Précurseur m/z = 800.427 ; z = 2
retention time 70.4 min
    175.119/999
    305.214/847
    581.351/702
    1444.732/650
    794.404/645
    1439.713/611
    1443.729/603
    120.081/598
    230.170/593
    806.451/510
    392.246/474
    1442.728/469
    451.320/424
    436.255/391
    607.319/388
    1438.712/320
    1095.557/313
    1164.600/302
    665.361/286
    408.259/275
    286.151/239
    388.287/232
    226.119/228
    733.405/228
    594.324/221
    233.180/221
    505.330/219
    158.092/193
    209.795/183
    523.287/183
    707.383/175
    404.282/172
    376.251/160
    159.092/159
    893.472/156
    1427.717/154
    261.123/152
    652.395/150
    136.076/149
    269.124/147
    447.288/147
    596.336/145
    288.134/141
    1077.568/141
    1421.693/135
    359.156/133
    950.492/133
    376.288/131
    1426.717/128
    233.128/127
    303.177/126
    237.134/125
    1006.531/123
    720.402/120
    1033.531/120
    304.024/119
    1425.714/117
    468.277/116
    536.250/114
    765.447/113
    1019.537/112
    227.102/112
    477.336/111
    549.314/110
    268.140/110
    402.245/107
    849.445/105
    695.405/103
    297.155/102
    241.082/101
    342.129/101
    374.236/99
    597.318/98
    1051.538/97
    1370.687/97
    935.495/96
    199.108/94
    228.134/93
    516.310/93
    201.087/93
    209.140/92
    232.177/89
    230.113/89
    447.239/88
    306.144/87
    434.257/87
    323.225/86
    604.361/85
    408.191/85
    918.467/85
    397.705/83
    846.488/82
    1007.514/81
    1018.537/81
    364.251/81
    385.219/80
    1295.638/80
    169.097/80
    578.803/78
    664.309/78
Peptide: [+304.2071]-MSAAEVGTFVQR (confident)
PTMs: a TMTpro tag on the N-terminus | Molecular formula: C63[13C]7H115N17[15N]2O21S | Theoretical neutral mass: 1598.8411 Da | Matched intensity: 38% | Bond coverage: 11 of 11 | Measured neutral mass: 1598.839 Da | Residues whose order the peaks leave open: none
Peak assignments: Imm-F 120.081, y1-NH3 158.092, y1 175.119, internal SAA 230.113, y2-NH3 286.151, internal GTF-H2O 288.134, y2 303.177, cleaved tag 305.214, internal GTF 306.144, internal SAAE 359.156, y3-NH3 385.219, y3 402.245, a1 408.259, b1 436.255, b2 523.287, y4 549.314, b3 594.324, b4 665.361, y6 707.383, b5 794.404, y7 806.451, b6 893.472, y8-NH3 918.467, y8 935.495, b7 950.492, y9 1006.531, b8-H2O 1033.531, b8 1051.538, y10 1077.568, y11 1164.600
Probable second peptide in the scan: [+304.2071]-AAC[+57.0215]LESAQEPAGAWSNK[+304.2071] [z=3] - b2 447.288, y1 451.320, b3 607.319, y3 652.395, b4 720.402, b5 849.445, b7 1007.514

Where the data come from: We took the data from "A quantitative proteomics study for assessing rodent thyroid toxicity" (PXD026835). This sample is of Rattus norvegicus origin. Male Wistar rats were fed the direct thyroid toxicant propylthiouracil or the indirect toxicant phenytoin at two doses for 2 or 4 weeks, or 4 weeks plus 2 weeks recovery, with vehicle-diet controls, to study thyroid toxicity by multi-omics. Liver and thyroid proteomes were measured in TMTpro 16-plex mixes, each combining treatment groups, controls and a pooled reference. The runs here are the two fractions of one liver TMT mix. Recorded for this sample: strain: Wistar (RjHan:WI), male; material: liver; fraction: 2. The enzyme used for digestion was trypsin. Instrument = Q Exactive HF; fragmentation = HCD.